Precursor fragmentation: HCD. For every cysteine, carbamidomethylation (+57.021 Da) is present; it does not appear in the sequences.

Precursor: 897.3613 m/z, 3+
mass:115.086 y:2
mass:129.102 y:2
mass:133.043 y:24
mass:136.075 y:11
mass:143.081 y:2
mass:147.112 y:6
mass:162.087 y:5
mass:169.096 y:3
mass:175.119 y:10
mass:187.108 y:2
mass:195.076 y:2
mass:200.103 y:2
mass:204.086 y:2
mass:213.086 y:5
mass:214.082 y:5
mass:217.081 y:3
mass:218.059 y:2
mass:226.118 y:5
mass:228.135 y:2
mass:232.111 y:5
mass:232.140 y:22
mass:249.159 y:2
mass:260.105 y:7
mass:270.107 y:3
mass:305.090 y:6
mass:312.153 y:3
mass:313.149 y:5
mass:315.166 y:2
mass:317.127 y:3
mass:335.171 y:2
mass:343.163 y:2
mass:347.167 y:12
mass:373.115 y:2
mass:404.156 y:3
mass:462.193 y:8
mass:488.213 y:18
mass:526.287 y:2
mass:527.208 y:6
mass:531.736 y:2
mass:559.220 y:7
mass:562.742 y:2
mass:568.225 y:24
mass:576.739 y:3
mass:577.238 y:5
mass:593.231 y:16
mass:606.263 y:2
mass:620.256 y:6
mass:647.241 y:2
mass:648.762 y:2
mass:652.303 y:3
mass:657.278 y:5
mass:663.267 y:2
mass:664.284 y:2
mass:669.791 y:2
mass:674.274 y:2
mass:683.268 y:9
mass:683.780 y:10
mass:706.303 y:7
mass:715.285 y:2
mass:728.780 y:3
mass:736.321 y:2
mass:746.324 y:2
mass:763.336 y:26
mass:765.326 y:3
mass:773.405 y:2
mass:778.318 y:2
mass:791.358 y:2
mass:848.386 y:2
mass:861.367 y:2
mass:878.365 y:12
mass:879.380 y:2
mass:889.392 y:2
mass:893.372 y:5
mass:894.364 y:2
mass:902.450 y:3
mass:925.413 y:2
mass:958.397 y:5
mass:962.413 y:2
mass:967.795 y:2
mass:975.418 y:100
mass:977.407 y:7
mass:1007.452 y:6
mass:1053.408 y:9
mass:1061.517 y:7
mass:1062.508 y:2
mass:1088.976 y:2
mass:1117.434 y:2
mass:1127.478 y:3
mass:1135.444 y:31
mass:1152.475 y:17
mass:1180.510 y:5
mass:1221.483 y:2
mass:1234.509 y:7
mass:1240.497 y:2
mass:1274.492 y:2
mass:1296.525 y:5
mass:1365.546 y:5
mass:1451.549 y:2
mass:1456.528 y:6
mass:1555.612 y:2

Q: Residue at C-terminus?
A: R, that is, arginine.

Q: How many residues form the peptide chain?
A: The peptide is 24 residues long.

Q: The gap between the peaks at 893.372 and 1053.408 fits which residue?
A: The interval measures 160.036 and matches cysteine (C) with carbamidomethylation, residue mass 160.031.

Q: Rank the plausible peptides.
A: AAGYYHTECVSGCVCPDGLMDDGR, 99%

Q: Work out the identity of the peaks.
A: y1 (175.12), y2 (232.14), y3 (347.17), y4 (462.19), y5 (593.23), y7 (763.34), y8 (878.37), y9 (975.42), y9++ (488.21), y10 (1135.44), y10++ (568.23), y11 (1234.51), y13 (1451.55), y22++ (1274.49), b2 (143.08), b3 (200.10), b8 (893.37), b9 (1053.41), b9++ (527.21), b10 (1152.48), b10++ (576.74), b11++ (620.26), b12 (1296.53), b12++ (648.76), b13++ (728.78), b14 (1555.61), b14++ (778.32), y9-NH3 (958.40), y10-H2O (1117.43), y10-H2O++ (559.22), b7-H2O (746.32), b11-H2O (1221.48), a2 (115.09), int(VS-H2O) (169.10), int(VS) (187.11), int(PD) (213.09), int(GC) (218.06), int(CV-CO) (232.11), int(CV) (260.11), int(PDG) (270.11), int(SGC) (305.09), int(GCV) (317.13), int(CPD) (373.12), int(CVSG) (404.16), imm C(cam) (133.04), imm Y (136.08)